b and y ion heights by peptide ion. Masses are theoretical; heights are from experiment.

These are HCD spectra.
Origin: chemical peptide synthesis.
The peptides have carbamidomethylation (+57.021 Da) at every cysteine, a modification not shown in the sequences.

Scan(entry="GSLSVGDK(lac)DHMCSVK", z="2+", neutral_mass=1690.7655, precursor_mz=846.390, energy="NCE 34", mz=[145.061, 147.113, 246.181, 258.145, 333.213, 345.177, 600.272, 624.771, 1199.536, 1248.535], y=[22, 72, 31, 39, 40, 100, 7, 9, 11, 55], annotation=["b2", "y1", "y2", "b3", "y3", "b4", "b11(2+)", "y10(2+)", "b11", "y10"])

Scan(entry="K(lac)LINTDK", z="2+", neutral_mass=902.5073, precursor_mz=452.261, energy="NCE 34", mz=[147.113, 262.140, 314.207, 363.187, 427.292, 477.230, 541.334, 590.314, 642.382, 703.398], y=[41, 30, 32, 41, 13, 55, 3, 100, 6, 68], annotation=["y1", "y2", "b2", "y3", "b3", "y4", "b4", "y5", "b5", "y6"])

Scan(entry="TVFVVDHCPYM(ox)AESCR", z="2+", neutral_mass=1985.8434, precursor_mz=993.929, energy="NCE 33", mz=[175.119, 201.123, 348.192, 447.260], y=[54, 71, 100, 32], annotation=["y1", "b2", "b3", "b4"])

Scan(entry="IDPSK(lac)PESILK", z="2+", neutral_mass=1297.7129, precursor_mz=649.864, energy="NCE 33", mz=[147.113, 229.118, 260.197, 343.708, 373.281, 443.766, 460.313, 487.282, 520.269, 535.808, 589.356, 593.322, 613.319, 686.408, 886.524, 926.447, 973.556, 1039.531, 1070.609, 1185.636], y=[15, 13, 11, 1, 2, 3, 9, 2, 1, 100, 2, 2, 2, 79, 19, 2, 29, 2, 34, 4], annotation=["y1", "b2", "y2", "y6(2+)", "y3", "y7(2+)", "y4", "y8(2+)", "b9(2+)", "y9(2+)", "y5", "y10(2+)", "b5", "y6", "y7", "b8", "y8", "b9", "y9", "y10"])

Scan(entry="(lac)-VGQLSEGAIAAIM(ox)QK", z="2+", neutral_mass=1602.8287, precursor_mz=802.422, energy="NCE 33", mz=[147.113, 172.097, 229.118, 275.171, 357.177, 422.207, 470.261, 535.291, 557.293, 606.328, 677.365, 686.336, 743.357, 790.449, 814.394, 861.486, 918.508, 927.478, 1047.550, 1134.582, 1247.666], y=[10, 51, 26, 8, 100, 53, 59, 27, 9, 34, 47, 4, 18, 27, 14, 9, 47, 3, 19, 56, 19], annotation=["y1", "b1", "b2", "y2", "b3", "y3", "b4", "y4", "b5", "y5", "y6", "b6", "b7", "y7", "b8", "y8", "y9", "b9", "y10", "y11", "y12"])

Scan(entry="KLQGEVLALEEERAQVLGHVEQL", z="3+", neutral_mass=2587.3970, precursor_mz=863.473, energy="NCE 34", mz=[132.102, 242.186, 260.160, 370.245, 389.203, 427.266, 488.271, 556.309, 625.330, 655.377, 682.352, 689.875, 748.409, 768.461, 783.928, 795.436, 839.499, 847.957, 875.460, 894.504, 897.491, 910.979, 952.583, 954.033, 967.521, 982.544, 1017.055, 1051.074, 1081.625, 1100.608, 1110.087, 1165.129, 1174.116], y=[22, 61, 57, 61, 17, 13, 9, 30, 30, 30, 30, 9, 9, 26, 9, 17, 26, 52, 9, 4, 43, 9, 9, 35, 13, 100, 4, 35, 4, 13, 13, 9, 9], annotation=["y1", "b2", "y2", "b3", "y3", "b4", "y4", "b5", "y5", "b6", "y6", "y12(2+)", "b13(2+)", "b7", "b14(2+)", "y7", "b8", "b15(2+)", "y15(2+)", "y8", "b16(2+)", "y16(2+)", "b9", "b17(2+)", "y17(2+)", "b18(2+)", "y18(2+)", "b19(2+)", "b10", "b20(2+)", "y20(2+)", "b21(2+)", "y21(2+)"])

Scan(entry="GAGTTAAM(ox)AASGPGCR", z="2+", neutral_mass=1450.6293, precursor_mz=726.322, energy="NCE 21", mz=[175.119, 287.135, 335.150, 388.183, 392.171, 459.220, 489.224, 530.257, 532.734, 546.245, 583.258, 633.277, 633.782, 662.293, 677.292, 704.314, 748.329, 775.352, 819.367, 906.399, 922.387, 963.420, 993.424, 1064.461, 1117.494, 1165.509, 1277.525], y=[11, 16, 5, 14, 1, 22, 44, 17, 2, 87, 16, 100, 10, 29, 24, 59, 27, 52, 48, 47, 48, 20, 66, 40, 1, 22, 8], annotation=["y1", "b4", "y2", "b5", "y3", "b6", "y4", "b7", "y11(2+)", "y5", "y12(2+)", "y6", "y13(2+)", "y14(2+)", "b8", "y7", "b9", "y8", "b10", "b11", "y9", "b12", "y10", "y11", "b14", "y12", "b15"])

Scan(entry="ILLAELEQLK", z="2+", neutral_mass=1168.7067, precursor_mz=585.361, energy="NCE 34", mz=[147.113, 227.175, 260.197, 340.259, 388.255, 411.297, 517.298, 630.382, 759.425, 830.462, 943.546, 1056.630], y=[13, 83, 7, 9, 15, 2, 18, 23, 38, 76, 100, 21], annotation=["y1", "b2", "y2", "b3", "y3", "b4", "y4", "y5", "y6", "y7", "y8", "y9"])

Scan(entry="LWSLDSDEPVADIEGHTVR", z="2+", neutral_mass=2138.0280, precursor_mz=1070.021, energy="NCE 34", mz=[175.119, 274.187, 300.171, 375.235, 387.203, 512.294, 569.315, 597.317, 698.358, 811.442, 926.469, 997.506, 1096.575, 1193.627, 1322.670, 1437.697, 1524.729, 1639.756, 1839.872], y=[17, 5, 29, 7, 18, 6, 25, 4, 14, 40, 17, 30, 10, 100, 22, 16, 21, 20, 7], annotation=["y1", "y2", "b2", "y3", "b3", "y4", "y5", "y11(2+)", "y6", "y7", "y8", "y9", "y10", "y11", "y12", "y13", "y14", "y15", "y17"])

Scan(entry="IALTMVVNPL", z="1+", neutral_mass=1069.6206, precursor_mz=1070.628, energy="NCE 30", mz=[185.128, 229.155, 298.213, 343.198, 399.260, 530.301, 629.369, 728.438, 842.480], y=[16, 83, 17, 29, 31, 66, 100, 32, 22], annotation=["b2", "y2", "b3", "y3", "b4", "b5", "b6", "b7", "b8"])